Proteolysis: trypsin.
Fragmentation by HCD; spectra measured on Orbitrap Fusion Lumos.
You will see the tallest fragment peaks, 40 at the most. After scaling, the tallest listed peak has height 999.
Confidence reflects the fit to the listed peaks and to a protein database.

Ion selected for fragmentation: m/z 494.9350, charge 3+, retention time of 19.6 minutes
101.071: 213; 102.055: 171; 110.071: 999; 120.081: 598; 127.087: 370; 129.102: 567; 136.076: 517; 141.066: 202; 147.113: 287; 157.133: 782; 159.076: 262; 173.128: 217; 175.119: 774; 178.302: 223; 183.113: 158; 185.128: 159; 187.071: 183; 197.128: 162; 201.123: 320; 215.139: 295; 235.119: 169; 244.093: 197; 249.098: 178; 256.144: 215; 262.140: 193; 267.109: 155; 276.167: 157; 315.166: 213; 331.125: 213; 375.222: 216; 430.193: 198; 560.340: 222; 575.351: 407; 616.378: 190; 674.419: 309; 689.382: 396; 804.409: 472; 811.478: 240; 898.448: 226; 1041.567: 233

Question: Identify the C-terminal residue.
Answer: Arginine, R.

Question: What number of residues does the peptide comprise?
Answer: It has 13 residues.

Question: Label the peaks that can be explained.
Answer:
y_1+ +R 175.119
y_2+ +T 276.167
y_5+ +VTV 575.351
y_6+ +V 674.419
y_7+ +H 811.478
y_9+ +TE 1041.567
a_3+ 315.166
immonium Q 101.071
immonium E 102.055
immonium H 110.071

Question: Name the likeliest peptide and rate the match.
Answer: VDQVTEHVVTVTR
Certainty: 99%
Close rivals: none in contention

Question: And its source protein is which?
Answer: Glycogen debranching enzyme (O3P69_011987, A0AAW0SGA8), residues 1215 to 1227.

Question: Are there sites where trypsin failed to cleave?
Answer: No site was missed.

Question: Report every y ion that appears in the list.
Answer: y1, y2, y5, y6, y7 and y9.

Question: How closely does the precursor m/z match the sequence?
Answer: The computed m/z is 494.9352; the error is therefore -0.4 ppm.